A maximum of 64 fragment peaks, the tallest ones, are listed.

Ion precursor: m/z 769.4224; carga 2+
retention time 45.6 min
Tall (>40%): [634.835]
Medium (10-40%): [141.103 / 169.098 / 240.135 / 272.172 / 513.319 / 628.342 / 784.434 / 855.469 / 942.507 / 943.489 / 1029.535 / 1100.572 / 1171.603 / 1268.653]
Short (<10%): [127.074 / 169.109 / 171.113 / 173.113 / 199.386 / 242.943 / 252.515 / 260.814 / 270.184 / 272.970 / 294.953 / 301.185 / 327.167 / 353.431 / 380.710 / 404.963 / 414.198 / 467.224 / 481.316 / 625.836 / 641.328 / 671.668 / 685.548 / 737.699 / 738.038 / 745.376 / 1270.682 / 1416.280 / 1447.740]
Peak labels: 272.17 -> y2 +PR, 513.32 -> y5 +GAL, 628.34 -> y6 +N(deam), 784.43 -> y8 +GV, 855.47 -> y9 +A, 942.51 -> y10 +S, 1029.54 -> y11 +S, 1100.57 -> y12 +A, 1171.60 -> y13 +A, 1268.65 -> y14 +P, 634.84 -> y14(2+), 171.11 -> b2 +LG, 270.18 -> b3 +V, 625.84 -> y14-H2O(2+), 141.10 -> internal PA-CO, 169.10 -> internal PA, 240.14 -> internal PAA, 327.17 -> internal PAAS, 414.20 -> internal PAASS
Proposed peptide: LGVPAASSAGVN(deam)GALPR [99%]
Calculated mass: 1536.8260 Da; Mass error: +2.8 ppm; From protein: Mitoguardin 2 (MIGA2, Q7L4E1); Species: Homo sapiens; Neutral mass: 1536.830 Da

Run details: Sample: Homo sapiens. How were the ions fragmented? By HCD.